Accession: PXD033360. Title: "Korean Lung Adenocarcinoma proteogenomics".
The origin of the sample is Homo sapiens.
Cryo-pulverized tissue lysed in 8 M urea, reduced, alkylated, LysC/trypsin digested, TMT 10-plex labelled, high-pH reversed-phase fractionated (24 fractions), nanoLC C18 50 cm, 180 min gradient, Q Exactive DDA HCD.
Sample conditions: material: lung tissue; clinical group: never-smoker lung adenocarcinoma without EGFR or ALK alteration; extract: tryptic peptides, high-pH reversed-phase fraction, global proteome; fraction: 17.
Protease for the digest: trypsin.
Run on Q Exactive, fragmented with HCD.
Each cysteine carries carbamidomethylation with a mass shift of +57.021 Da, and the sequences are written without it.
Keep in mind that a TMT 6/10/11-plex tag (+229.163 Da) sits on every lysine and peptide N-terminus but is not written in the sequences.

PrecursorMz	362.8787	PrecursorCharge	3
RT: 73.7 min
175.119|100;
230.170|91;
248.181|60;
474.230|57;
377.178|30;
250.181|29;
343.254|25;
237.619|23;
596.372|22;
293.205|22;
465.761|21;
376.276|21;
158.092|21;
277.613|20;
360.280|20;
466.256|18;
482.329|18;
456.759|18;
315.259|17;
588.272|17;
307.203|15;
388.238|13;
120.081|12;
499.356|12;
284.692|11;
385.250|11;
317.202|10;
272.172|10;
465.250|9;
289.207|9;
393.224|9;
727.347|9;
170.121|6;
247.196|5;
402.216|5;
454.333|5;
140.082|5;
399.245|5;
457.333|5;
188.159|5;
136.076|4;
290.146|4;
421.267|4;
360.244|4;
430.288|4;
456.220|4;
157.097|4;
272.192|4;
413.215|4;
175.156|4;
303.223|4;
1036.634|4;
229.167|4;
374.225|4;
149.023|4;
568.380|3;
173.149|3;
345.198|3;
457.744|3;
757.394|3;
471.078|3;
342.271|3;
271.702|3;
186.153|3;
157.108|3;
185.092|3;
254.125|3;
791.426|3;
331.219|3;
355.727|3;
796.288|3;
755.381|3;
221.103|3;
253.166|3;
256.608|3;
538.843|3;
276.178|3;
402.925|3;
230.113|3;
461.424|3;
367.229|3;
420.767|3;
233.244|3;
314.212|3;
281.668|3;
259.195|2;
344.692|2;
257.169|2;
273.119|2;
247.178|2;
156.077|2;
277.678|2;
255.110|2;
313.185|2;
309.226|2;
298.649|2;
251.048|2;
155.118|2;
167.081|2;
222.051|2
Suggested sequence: LRNPSDR
Estimated confidence: almost certain
Modifications: only the fixed ones; Chemical formula: C42[13C]4H80N15[15N]O14; Monoisotopic mass: 1085.6144 Da; Precursor mass error: -0.2 ppm; Bond coverage: 6 of 6; Neutral mass: 1085.614 Da; Residues the ladder does not order: none
Annotated peaks: 157.097 -> internal PS-CO; 157.108 -> y_1-H2O+; 158.092 -> y_1-NH3+; 167.081 -> internal PS-H2O; 175.119 -> y_1+; 185.092 -> internal PS; 230.170 -> intact tag; 237.619 -> y_4++; 250.181 -> b_2++; 273.119 -> y_2-NH3+; 290.146 -> y_2+; 307.203 -> b_3++; 315.259 -> a_1+; 343.254 -> b_1+; 355.727 -> b_4++; 377.178 -> y_3+; 399.245 -> b_5++; 456.220 -> y_4-H2O+; 456.759 -> b_6++; 474.230 -> y_4+; 482.329 -> b_2-NH3+; 499.356 -> b_2+; 588.272 -> y_5+; 596.372 -> b_3-NH3+; 727.347 -> y_6-NH3+